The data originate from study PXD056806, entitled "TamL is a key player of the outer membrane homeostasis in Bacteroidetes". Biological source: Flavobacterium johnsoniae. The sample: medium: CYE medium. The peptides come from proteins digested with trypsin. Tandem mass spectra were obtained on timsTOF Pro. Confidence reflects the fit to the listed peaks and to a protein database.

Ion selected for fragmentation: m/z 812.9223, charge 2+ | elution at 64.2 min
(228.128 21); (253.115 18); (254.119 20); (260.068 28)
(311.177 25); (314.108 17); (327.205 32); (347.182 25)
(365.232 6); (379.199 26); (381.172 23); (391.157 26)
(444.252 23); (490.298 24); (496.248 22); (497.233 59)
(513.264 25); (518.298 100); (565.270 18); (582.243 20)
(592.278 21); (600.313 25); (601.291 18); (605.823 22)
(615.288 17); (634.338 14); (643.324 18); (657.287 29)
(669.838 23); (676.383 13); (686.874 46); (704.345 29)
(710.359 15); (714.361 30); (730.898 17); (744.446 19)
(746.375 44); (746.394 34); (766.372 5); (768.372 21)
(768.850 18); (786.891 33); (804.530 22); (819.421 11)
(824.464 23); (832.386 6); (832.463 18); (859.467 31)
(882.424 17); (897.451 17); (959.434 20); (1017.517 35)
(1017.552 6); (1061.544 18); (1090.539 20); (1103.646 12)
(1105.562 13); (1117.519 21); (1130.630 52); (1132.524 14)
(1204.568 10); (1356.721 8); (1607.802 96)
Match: FKEINNLGTINQSF, high
Mods: none | Molecular formula: C73H113N19O23 | Calculated monoisotopic mass: 1623.8257 Da | Mass error: +2.7 ppm | Share of listed intensity explained: 21% | Backbone bonds with an ion: 7 of 13 | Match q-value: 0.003 | Precursor neutral mass: 1623.830 Da
Peak annotations: [(253.12, "y(2)"), (381.17, "y(3)"), (518.30, "b(4)"), (686.87, "b(12)^2"), (746.38, "b(6)"), (766.37, "y(7)"), (859.47, "b(7)"), (1017.55, "b(9)"), (1130.63, "b(10)")]